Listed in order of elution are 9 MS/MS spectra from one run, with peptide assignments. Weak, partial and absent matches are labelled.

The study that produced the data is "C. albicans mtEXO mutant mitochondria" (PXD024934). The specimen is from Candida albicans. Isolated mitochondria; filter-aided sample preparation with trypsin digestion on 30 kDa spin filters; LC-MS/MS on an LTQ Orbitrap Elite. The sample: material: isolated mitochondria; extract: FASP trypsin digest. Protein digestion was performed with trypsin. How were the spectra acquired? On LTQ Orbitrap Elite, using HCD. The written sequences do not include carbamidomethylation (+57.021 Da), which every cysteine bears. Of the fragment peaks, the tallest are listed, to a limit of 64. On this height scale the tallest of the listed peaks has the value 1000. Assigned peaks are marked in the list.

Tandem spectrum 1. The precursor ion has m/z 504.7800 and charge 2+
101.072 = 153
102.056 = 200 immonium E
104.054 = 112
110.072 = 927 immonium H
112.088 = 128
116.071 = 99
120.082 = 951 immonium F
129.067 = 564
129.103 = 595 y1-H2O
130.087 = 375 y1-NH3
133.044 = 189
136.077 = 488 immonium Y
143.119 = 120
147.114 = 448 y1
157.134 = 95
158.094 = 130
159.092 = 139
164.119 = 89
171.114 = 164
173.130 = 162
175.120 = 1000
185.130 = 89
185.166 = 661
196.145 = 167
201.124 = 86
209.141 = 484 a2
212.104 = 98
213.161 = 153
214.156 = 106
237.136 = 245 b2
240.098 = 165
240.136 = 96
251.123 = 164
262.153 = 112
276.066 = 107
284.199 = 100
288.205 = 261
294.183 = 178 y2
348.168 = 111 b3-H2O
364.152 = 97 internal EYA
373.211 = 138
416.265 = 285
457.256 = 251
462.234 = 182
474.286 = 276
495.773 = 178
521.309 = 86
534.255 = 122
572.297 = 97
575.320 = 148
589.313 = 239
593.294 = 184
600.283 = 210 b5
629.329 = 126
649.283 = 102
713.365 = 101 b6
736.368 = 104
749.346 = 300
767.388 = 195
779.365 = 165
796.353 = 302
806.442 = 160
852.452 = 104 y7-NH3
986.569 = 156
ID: HVEYALFK via the M+2 peak
How sure: uncertain

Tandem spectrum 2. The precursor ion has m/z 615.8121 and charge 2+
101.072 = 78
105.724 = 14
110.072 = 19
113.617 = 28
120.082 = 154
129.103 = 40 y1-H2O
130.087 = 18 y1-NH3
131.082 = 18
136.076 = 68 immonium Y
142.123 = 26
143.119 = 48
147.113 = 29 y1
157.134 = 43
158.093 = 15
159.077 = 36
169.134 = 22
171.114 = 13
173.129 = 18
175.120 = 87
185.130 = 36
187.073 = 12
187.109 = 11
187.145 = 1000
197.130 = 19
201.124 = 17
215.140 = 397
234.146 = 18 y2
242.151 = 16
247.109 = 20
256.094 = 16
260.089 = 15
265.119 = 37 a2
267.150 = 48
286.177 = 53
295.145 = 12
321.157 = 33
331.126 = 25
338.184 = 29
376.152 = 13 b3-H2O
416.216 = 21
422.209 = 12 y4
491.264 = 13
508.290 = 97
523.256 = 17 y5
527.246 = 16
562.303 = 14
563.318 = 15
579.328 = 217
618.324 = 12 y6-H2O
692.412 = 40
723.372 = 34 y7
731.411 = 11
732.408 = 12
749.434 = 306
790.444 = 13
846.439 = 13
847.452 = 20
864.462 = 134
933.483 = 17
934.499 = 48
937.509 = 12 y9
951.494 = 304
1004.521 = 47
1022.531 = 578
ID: EYTLSLTGMSK via the M+1 peak
How sure: probable

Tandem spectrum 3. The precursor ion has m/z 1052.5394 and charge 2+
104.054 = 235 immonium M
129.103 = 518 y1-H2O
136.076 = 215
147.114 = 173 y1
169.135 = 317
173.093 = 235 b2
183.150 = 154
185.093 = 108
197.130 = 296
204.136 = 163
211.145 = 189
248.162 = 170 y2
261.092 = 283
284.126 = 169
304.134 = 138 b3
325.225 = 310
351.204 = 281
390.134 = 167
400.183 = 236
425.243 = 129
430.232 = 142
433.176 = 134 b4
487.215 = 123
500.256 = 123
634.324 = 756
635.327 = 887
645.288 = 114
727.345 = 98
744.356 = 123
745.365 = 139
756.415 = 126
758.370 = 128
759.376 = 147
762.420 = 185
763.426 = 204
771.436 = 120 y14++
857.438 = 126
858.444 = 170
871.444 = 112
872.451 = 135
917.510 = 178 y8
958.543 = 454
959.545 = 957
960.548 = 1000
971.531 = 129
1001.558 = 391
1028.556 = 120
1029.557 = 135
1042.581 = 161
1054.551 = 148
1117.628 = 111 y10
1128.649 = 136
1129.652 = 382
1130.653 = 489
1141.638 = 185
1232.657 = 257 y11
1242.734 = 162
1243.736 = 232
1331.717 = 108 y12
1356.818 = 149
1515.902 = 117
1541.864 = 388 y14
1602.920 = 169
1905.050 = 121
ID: TAMEEPLVDTVNNQSLITK via the M+1 peak
How sure: secure

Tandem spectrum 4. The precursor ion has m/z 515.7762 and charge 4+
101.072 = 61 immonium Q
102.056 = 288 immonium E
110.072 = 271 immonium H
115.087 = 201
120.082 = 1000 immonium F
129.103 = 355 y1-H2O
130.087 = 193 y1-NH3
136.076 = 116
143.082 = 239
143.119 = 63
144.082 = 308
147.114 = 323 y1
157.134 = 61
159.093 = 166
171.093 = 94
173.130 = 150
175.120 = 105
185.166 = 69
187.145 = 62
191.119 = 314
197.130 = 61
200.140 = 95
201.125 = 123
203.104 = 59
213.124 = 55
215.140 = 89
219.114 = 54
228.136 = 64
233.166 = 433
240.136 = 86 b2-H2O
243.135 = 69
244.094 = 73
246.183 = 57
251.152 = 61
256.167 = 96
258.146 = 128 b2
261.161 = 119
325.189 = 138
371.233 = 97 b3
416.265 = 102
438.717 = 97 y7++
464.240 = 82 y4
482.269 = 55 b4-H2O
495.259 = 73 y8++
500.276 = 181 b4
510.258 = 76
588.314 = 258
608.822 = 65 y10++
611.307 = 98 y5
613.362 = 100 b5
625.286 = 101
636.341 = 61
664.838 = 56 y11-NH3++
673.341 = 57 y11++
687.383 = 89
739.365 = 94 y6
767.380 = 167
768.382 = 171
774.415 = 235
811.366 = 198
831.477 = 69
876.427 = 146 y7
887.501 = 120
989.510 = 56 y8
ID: KELELTENLLHQFSTEK via the M+1 peak
How sure: secure

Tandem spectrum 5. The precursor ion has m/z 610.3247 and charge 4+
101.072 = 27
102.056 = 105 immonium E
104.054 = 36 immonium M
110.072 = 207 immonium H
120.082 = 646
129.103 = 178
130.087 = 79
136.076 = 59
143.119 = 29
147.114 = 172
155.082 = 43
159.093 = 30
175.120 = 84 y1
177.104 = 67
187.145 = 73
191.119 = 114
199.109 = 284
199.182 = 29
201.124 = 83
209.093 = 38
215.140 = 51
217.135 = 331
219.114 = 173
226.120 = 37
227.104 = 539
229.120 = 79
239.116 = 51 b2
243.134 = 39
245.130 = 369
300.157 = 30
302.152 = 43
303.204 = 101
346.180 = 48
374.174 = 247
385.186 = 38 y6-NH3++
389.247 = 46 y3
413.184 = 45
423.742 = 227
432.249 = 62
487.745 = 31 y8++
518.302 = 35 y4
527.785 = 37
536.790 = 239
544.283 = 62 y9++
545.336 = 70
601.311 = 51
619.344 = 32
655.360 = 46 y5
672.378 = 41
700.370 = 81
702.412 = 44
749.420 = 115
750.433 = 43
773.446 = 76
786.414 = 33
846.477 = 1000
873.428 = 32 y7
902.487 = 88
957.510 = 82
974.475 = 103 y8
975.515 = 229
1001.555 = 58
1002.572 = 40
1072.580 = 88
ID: HTITIADKDLELITSMHETIR via the M+1 peak
How sure: favoured

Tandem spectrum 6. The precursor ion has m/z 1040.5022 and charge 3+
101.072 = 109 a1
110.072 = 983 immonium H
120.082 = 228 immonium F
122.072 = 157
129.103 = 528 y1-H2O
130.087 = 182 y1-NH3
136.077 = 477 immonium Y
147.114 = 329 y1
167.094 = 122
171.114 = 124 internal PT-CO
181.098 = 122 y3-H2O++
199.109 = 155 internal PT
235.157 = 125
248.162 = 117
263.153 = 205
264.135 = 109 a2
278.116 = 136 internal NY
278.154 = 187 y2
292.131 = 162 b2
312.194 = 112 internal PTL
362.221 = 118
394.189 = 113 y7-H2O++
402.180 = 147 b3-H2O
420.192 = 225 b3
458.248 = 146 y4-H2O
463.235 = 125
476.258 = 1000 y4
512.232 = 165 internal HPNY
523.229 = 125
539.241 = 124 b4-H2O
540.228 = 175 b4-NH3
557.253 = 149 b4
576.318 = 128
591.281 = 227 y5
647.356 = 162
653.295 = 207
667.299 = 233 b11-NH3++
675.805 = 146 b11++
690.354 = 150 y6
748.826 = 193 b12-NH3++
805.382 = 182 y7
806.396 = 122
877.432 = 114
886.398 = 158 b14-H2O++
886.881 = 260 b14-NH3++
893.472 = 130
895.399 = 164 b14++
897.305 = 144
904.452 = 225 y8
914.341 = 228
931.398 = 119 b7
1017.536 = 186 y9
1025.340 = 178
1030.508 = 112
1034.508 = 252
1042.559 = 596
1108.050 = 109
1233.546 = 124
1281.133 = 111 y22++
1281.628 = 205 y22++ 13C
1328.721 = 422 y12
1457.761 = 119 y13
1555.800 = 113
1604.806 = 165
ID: QYQHPNYPQGHYFEPTLLVDVDPTMK via the M+2 peak
How sure: secure

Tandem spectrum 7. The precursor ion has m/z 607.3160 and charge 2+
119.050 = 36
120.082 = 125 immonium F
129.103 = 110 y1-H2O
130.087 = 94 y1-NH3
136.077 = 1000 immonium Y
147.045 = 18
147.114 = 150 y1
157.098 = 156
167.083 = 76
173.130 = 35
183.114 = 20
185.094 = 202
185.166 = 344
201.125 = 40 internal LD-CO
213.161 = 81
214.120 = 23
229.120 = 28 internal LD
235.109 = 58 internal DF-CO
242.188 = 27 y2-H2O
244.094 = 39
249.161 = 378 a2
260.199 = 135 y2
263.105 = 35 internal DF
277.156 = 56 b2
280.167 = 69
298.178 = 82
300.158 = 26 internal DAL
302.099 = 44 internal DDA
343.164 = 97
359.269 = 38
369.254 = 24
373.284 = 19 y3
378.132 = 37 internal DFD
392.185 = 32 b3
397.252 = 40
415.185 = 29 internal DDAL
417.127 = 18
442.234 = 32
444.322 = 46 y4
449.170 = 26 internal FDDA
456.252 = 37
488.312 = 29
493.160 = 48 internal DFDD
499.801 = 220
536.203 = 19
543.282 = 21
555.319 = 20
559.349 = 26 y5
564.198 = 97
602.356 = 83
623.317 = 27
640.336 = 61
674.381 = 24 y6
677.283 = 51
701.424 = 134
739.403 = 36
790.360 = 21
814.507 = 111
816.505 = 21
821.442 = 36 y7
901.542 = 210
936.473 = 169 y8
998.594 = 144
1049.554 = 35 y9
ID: YLDFDDALLK via the M+1 peak
How sure: secure

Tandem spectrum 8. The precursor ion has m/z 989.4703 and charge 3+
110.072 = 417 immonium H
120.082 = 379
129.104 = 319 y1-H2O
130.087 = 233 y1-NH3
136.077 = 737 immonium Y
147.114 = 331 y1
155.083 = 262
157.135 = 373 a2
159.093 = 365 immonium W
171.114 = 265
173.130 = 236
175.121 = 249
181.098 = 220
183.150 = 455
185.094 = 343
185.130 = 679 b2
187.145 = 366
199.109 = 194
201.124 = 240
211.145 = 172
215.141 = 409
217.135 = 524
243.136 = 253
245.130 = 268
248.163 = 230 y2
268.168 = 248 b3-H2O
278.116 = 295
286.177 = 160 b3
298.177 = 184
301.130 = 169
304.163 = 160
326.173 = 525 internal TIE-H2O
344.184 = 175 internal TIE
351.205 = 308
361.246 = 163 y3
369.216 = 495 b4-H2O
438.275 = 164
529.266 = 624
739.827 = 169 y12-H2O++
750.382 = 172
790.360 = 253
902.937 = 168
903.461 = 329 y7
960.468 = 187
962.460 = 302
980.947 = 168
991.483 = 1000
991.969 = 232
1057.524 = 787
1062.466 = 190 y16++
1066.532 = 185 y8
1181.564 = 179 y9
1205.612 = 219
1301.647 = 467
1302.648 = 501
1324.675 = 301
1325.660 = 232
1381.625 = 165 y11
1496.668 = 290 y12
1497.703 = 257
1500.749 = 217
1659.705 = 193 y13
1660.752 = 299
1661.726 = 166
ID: IATTIETIYN(deam)WYDAEDYHQNYLTK
How sure: favoured
Could also be: IATTIETIYNWYDAEDYHQNYLTK via the M+1 peak - outside chance
A deamidated peptide is hard to tell from a heavier isotope of the unmodified one.

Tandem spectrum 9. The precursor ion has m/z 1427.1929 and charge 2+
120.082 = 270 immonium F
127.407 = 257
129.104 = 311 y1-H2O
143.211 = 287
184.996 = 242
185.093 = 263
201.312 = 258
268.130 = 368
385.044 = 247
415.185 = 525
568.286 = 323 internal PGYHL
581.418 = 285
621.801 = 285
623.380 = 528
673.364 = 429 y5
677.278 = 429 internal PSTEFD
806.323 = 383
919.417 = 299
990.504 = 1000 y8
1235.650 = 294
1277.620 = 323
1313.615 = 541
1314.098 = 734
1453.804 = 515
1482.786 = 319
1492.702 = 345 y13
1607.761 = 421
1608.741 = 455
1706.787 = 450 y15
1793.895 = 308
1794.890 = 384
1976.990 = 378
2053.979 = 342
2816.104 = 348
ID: ILPSTEFDEIVDSETANPGYHLFEK via the M+2 peak
How sure: uncertain